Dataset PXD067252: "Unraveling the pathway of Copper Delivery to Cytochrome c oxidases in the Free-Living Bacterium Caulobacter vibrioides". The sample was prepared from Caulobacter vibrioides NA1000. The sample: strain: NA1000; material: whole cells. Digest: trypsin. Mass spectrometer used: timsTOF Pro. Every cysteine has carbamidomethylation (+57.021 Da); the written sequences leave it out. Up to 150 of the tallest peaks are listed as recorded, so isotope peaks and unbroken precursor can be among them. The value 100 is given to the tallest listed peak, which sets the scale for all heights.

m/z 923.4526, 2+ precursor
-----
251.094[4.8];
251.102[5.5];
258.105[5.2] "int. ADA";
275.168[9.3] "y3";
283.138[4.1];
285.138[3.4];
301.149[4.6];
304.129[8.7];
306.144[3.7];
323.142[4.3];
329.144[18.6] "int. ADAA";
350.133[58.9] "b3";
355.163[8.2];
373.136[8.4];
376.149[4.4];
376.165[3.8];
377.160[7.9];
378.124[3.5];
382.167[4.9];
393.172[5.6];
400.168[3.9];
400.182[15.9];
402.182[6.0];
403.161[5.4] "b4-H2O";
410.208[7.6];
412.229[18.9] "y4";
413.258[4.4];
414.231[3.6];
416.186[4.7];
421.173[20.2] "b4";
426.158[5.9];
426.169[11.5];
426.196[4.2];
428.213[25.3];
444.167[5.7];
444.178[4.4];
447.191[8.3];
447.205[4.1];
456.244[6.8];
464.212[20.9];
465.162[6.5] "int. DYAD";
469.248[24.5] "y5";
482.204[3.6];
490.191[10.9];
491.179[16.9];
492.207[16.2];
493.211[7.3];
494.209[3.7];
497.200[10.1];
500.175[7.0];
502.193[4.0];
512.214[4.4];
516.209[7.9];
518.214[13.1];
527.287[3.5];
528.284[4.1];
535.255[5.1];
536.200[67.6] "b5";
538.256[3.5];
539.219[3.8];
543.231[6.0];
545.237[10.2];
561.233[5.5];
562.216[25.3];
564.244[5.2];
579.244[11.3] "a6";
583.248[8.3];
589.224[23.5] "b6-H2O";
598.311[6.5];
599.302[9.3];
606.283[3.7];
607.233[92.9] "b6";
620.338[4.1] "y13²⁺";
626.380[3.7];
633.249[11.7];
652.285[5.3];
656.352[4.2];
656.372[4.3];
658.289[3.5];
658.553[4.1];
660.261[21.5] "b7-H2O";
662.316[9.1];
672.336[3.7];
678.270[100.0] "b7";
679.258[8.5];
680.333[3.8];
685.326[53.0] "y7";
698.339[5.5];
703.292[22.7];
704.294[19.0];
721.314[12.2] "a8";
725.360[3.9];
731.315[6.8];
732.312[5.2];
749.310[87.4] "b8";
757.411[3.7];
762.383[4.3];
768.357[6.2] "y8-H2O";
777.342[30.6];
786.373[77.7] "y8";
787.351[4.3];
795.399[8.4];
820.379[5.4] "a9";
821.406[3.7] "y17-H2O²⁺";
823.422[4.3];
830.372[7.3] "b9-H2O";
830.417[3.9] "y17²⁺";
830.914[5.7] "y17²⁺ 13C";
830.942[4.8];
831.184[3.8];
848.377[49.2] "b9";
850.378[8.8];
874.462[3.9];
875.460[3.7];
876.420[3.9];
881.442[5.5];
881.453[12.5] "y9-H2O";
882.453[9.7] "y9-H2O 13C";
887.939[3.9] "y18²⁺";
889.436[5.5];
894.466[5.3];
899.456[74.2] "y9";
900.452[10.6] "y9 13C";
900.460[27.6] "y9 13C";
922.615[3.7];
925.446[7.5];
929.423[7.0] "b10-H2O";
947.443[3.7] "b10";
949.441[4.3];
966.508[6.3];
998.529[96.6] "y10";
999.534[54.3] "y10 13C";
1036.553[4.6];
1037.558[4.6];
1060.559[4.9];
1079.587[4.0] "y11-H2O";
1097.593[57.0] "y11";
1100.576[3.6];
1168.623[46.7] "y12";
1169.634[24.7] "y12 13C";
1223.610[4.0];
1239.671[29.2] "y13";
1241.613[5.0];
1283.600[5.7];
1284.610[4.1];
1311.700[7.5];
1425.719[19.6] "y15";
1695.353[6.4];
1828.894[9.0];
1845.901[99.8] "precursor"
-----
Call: ADYADAAAVVLTSEGHAGK (prob. 0.99)
Calculated mass: 1844.8905 Da
Cleavages seen: 15 of 18
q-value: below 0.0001
Protein match: Triphenylmethane reductase (TMR)-like protein (CCNA_03480, A0A0H3CDD8)
Neutral mass: 1844.891 Da
Residues the ladder does not order: S13-E14, A17-K19